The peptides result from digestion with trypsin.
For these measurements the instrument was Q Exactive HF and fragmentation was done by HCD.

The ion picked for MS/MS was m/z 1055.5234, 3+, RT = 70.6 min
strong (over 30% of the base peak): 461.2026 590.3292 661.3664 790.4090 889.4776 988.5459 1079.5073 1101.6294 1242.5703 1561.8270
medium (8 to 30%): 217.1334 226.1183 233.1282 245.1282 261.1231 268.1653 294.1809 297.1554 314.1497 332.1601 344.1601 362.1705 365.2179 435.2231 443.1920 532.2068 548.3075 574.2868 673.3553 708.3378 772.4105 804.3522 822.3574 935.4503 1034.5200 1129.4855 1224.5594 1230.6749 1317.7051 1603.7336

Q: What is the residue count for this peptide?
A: 27 residues.

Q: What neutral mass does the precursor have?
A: Applying (m/z − 1.00728) × 3 yields 3163.548 Da.

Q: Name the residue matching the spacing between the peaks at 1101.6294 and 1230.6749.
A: Here the gap is 129.0455, a match for glutamate (E) with its residue mass of 129.0426.

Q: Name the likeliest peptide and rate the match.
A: ITAYVC(cam)LEEYPYTPFSEIVVEAPQAFK (99%)

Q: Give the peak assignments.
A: 294.18 y2; 365.22 y3; 590.33 y5; 661.37 y6; 790.41 y7; 889.48 y8; 988.55 y9; 1101.63 y10; 1230.67 y11; 1317.71 y12; 1561.83 y14; 548.31 b5; 708.34 b6; 1079.51 b9; 1242.57 b10; 1603.73 b13; 1034.52 y18-H2O^2; 268.17 b3-H2O; 1224.56 b10-H2O; 217.13 int(PF-CO); 226.12 int(PQ); 233.13 int(YP-CO); 245.13 int(PF); 261.12 int(YP); 297.16 int(APQ); 314.15 int(PFS-H2O); 332.16 int(PFS); 344.16 int(PYT-H2O); 362.17 int(PYT); 435.22 int(TAYV); 461.20 int(PFSE); 532.21 int(C(cam)LEE); 574.29 int(PFSEI); 673.36 int(PFSEIV)

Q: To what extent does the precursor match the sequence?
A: A theoretical m/z of 1055.5227 puts the error at +0.6 ppm.

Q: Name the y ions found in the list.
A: y2, y3, y5, y6, y7, y8, y9, y10, y11, y12 and y14.

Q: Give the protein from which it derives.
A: Universal stress protein (H16_A2220, Q0K9K4), residues 33 to 59.

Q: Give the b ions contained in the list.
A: b5, b6, b9, b10 and b13.